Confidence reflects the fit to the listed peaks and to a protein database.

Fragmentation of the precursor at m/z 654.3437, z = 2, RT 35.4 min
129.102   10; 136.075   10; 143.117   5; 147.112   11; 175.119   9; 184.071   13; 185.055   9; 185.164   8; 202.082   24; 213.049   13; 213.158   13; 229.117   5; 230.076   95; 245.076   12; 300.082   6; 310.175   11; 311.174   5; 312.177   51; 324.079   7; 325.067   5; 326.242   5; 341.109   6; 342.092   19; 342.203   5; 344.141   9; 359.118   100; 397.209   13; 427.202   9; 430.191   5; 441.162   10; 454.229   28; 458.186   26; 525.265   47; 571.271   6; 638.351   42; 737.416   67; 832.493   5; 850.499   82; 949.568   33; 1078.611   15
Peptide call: NDEVIVIAGSYK
Chance of being right: 0.99
Also possible: none found
Mods: none
Mass error: -3.1 ppm
Bonds covered: 10 of 11
Observed mass: 1306.673 Da
Order not shown by the fragments: N1-D2
What each peak is: 359.118 b3; 230.076 b2; 850.499 y8; 737.416 y7; 525.265 y5; 638.351 y6; 949.568 y9; 454.229 y4; 458.186 b4; 202.082 a2; 342.092 b3-NH3; 1078.611 y10; 213.158 int VI; 397.209 y3; 213.049 b2-NH3; 245.076 int DE; 147.112 y1; 310.175 y2; 136.075 immonium Y; 129.102 y1-H2O; 441.162 b4-NH3; 344.141 int DEV; 185.164 int VI-CO; 341.109 b3-H2O; 571.271 b5; 342.203 int EVI; 430.191 a4; 229.117 int EV; 326.242 int IVI; 832.493 y8-H2O

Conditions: The proteins were cleaved with trypsin. Instrument: Orbitrap Exploris 480 (fragmentation by HCD).